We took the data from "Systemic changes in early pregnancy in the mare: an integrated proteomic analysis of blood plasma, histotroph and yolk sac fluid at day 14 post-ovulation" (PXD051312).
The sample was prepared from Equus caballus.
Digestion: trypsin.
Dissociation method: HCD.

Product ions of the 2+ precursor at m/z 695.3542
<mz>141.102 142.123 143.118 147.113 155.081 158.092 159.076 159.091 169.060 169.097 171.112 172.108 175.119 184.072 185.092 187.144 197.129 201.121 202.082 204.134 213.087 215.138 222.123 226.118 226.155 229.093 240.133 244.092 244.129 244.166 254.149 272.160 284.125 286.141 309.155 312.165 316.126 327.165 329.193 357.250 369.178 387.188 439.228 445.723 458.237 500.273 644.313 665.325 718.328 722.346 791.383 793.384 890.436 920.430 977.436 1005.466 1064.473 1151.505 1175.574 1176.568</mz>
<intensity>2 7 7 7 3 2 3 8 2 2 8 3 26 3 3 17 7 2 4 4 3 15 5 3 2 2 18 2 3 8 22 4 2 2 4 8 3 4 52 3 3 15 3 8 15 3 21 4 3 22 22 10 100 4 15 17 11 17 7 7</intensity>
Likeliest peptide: ITGLDPAGPEYTR
Estimated probability: 0.99
Mods: none | Chemical formula: C61H96N16O21 | Error: +0.2 ppm | Intensity explained: 57% | Backbone bonds with an ion: 9 of 12 | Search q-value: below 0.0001 | Species: Equus caballus | Observed mass: 1388.694 Da | Order not shown by the fragments: I1-T2, P9-E10, Y11-T12
Assigned peaks: 141.102 [int(PA-CO)]; 143.118 [int(GL-CO)]; 155.081 [int(GP)]; 158.092 [y1-NH3+]; 159.076 [int(TG)]; 169.097 [int(PA)]; 171.112 [int(GL)]; 175.119 [y1+]; 185.092 [int(DP-CO)]; 187.144 [a2+]; 197.129 [b2-H2O+]; 213.087 [int(DP)]; 215.138 [b2+]; 226.118 [int(PAG)]; 244.166 [a3+]; 254.149 [b3-H2O+]; 272.160 [b3+]; 284.125 [int(DPA)]; 286.141 [int(GLD)]; 387.188 [int(TGLD)]; 439.228 [y3+]; 445.723 [y8++]; 500.273 [b5+]; 665.325 [y5+]; 722.346 [y6+]; 793.384 [y7+]; 890.436 [y8+]; 1005.466 [y9+]; 1175.574 [y11+]; 1176.568 [y11+ isotope]